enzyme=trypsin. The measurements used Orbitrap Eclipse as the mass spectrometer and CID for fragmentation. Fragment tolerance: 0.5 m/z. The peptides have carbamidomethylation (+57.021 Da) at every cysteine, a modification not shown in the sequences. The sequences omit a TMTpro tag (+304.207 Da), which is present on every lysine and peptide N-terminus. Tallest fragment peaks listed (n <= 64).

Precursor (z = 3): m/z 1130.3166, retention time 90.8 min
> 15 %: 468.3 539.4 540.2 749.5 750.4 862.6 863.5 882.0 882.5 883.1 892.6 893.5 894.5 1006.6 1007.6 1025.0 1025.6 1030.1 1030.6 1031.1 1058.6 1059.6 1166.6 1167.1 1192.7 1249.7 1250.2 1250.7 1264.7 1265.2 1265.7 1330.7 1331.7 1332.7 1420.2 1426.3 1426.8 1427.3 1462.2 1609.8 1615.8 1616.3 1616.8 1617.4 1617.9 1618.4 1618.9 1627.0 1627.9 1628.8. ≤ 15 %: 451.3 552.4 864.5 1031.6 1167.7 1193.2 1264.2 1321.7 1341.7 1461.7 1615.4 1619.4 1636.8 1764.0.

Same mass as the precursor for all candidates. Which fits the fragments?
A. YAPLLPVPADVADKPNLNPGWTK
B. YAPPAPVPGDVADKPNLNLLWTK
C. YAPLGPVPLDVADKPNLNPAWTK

A, i.e. YAPLLPVPADVADKPNLNPGWTK.

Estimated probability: 0.99
Matched peaks: 451.3 y1, 468.3 b1, 539.4 b2, 552.4 y2, 749.5 b4, 750.4 b4 13C, 862.6 b5, 882.0 y10(2+), 892.6 y5, 893.5 y5 13C, 1006.6 y6, 1025.0 y13(2+), 1030.6 b14(2+), 1058.6 b7, 1166.6 y16(2+), 1192.7 b17(2+), 1249.7 b18(2+), 1264.7 y18(2+), 1330.7 y9, 1341.7 b10, 1426.3 y21(2+), 1627.0 b13